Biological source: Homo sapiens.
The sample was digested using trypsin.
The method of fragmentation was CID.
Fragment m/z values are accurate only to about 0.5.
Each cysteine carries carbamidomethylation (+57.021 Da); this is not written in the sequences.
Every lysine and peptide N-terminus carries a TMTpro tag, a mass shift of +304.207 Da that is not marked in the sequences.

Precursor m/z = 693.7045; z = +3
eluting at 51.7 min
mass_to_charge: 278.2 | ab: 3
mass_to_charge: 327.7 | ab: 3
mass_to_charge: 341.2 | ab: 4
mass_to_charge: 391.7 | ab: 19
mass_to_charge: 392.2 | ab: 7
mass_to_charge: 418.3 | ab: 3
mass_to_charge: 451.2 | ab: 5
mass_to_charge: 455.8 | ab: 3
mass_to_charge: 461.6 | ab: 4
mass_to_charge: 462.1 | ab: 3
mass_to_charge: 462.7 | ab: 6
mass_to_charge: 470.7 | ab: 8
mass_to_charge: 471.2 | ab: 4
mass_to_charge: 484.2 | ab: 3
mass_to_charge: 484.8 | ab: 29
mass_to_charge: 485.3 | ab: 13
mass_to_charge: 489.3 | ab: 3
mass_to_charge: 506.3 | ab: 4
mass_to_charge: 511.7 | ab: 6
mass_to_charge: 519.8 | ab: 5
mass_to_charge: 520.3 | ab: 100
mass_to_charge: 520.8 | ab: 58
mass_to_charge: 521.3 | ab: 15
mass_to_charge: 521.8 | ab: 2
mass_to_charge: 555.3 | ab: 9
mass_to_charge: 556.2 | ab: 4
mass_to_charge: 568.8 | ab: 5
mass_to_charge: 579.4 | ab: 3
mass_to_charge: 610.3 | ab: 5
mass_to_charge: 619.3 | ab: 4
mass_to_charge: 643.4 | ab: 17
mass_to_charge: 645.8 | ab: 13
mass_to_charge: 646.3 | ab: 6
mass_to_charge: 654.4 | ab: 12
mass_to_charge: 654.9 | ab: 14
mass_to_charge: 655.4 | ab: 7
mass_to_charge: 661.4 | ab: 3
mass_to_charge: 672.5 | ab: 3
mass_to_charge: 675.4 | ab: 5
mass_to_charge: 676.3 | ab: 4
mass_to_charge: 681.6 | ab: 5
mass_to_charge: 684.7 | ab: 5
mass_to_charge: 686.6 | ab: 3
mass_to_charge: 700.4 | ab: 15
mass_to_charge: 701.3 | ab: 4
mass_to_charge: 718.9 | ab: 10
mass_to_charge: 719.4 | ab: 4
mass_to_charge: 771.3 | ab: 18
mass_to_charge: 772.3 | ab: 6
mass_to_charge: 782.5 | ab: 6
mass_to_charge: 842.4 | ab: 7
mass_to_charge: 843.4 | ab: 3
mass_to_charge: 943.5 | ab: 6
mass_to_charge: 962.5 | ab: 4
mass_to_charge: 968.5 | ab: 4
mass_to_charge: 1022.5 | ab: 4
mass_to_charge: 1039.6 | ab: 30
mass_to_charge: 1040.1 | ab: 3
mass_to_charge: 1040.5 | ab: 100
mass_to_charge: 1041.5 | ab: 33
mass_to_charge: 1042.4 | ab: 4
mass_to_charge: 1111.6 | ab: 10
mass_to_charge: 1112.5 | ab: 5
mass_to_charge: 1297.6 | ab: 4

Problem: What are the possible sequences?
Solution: LHVQWAPTAAGPGGGAER
How sure: 0.99

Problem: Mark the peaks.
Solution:
b(2)(2+)	278.2
b(3)(2+)	327.7
b(4)(2+)	391.7
b(1)	418.3
y(5)-18	471.2
b(5)(2+)	484.8
y(5)	489.3
b(6)(2+)	520.3
y(12)(2+)	520.8
b(2)	555.3
y(7)	643.4
b(9)-18(2+)	645.8
b(3)	654.4
b(9)(2+)	654.9
y(8)	700.4
y(8) isotope	701.3
b(11)(2+)	718.9
y(9)	771.3
y(9) isotope	772.3
b(4)	782.5
y(10)	842.4
y(10) isotope	843.4
y(11)	943.5
b(5)	968.5
b(6)	1039.6
y(12)	1040.5
y(12) isotope	1041.5
y(13)	1111.6
y(13) isotope	1112.5
y(14)	1297.6